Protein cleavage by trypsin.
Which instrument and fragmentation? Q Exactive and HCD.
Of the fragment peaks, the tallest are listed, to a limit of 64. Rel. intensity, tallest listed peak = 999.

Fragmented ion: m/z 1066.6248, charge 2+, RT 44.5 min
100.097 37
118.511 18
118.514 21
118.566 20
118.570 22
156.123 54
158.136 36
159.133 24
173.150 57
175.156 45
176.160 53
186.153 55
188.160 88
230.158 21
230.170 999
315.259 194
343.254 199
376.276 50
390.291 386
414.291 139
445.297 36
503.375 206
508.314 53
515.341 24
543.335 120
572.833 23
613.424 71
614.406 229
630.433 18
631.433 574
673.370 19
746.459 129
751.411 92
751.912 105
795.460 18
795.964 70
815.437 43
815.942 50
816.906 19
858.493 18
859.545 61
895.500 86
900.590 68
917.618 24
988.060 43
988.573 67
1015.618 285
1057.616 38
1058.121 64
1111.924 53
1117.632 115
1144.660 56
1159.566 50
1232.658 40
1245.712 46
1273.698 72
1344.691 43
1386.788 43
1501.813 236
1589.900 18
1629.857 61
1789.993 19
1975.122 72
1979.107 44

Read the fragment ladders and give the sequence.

Precursor record: m/z 1066.6248 | charge 2+ | neutral mass 2131.235 Da.

The y series is read from the C-terminus and starts from water plus a proton (19.018):
y1 376.276: +357.258 = K(+229.16)
y(n) 746.459: +370.183 = a gap, not read here
y(n) 859.545: +113.086 = L/I
y(n) 1117.632: +258.087 = a mass that would fit E + E
y(n) 1232.658: +115.026 = D
y(n) 1589.900: +357.242 = K(+229.16)
y(n) 1789.993: +200.093 = tentatively A + E, order unknown
Step from the last y ion to MH+: 342.25 = L/I with the terminal +229.16

b ladder, read from the N-terminal end, beginning with a proton (1.007):
b1 343.254: +342.247 = L/I with the terminal +229.16
b2 414.291: +71.037 = A
b3 543.335: +129.044 = E
b4 900.590: +357.255 = K(+229.16)
b5 1015.618: +115.028 = D
b6 1144.660: +129.042 = E
b7 1273.698: +129.038 = E
b8 1386.788: +113.090 = L/I

These singly charged ions give only part of the sequence: [TMT6plex]-LAEK[TMT6plex]DEEL<gap 370.183>K[TMT6plex]. Read L as L or I.

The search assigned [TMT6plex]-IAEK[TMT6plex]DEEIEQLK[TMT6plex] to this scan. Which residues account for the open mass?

EQL accounts for the 370.183 gap (calc. 370.185).
The peptide's calculated mass is 2131.234 Da.

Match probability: 0.99
Ions assigned: 376.276 y1; 746.459 y4; 859.545 y5; 1117.632 y7; 1232.658 y8; 1589.900 y9; 795.460 y9^2+; 1789.993 y11; 895.500 y11^2+; 343.254 b1; 414.291 b2; 543.335 b3; 900.590 b4; 1015.618 b5; 1144.660 b6; 572.833 b6^2+; 1273.698 b7; 1386.788 b8; 315.259 a1; 515.341 a3; 1245.712 a7; 1057.616 parent-H2O^2+; 673.370 int. AEK[TMT6plex]D; 230.170 intact tag; 1058.121 parent-H2O^2+ iso1